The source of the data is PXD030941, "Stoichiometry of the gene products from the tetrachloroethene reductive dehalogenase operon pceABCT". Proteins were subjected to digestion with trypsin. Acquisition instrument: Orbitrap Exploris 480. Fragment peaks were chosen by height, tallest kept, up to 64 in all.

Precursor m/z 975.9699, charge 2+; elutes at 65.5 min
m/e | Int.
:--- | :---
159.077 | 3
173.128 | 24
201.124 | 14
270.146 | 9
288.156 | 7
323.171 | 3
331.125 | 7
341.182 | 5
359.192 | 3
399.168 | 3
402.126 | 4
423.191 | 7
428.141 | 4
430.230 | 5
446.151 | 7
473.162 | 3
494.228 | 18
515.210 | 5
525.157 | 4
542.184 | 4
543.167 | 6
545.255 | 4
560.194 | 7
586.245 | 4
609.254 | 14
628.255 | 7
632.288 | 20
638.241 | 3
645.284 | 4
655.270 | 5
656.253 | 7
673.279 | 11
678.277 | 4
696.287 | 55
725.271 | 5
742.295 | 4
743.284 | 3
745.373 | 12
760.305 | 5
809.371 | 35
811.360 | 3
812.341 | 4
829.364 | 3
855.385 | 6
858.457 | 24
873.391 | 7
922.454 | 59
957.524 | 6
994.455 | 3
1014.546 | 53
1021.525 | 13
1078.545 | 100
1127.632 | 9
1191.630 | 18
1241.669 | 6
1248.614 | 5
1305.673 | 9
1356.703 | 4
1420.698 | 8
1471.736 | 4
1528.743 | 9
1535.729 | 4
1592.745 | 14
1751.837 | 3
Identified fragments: 1078.545 = y10+ | 922.454 = y8+ | 696.287 = y6+ | 1014.546 = y10-CH4SO+ | 809.371 = y7+ | 173.128 = a2+ | 858.457 = y8-CH4SO+ | 632.288 = y6-CH4SO+ | 1191.630 = y11+ | 494.228 = y4+ | 1592.745 = y15+ | 201.124 = b2+ | 609.254 = y5+ | 1021.525 = y9+ | 745.373 = y7-CH4SO+ | 270.146 = b3-H2O+ | 1528.743 = b16+ | 1305.673 = y12+ | 1127.632 = y11-CH4SO+ | 1420.698 = y13+ | 288.156 = b3+ | 423.191 = y3+ | 331.125 = internal SAGD | 873.391 = b9+ | 628.255 = b7-H2O+ | 1241.669 = y12-CH4SO+ | 957.524 = y9-CH4SO+ | 855.385 = b9-H2O+ | 341.182 = b4-H2O+ | 430.230 = y4-CH4SO+ | 760.305 = b8+ | 545.255 = y5-CH4SO+ | 1356.703 = y13-CH4SO+ | 1535.729 = y14+ | 1471.736 = y14-CH4SO+ | 678.277 = y6-H2O+ | 742.295 = b8-H2O+ | 402.126 = internal GDDN | 743.284 = b8-NH3+ | 159.077 = internal SA | 359.192 = b4+
Call: SISAGDDNIGVLISDAM[+15.9949]EK [confident, 99%]
PTMs: oxidation on M17 | Calculated monoisotopic mass: 1949.9252 Da | Mass error: +0.0 ppm | Matched intensity: 86% | Specificity: one end was not made by the enzyme | Residues the ladder does not order: S1-I2, M17-K19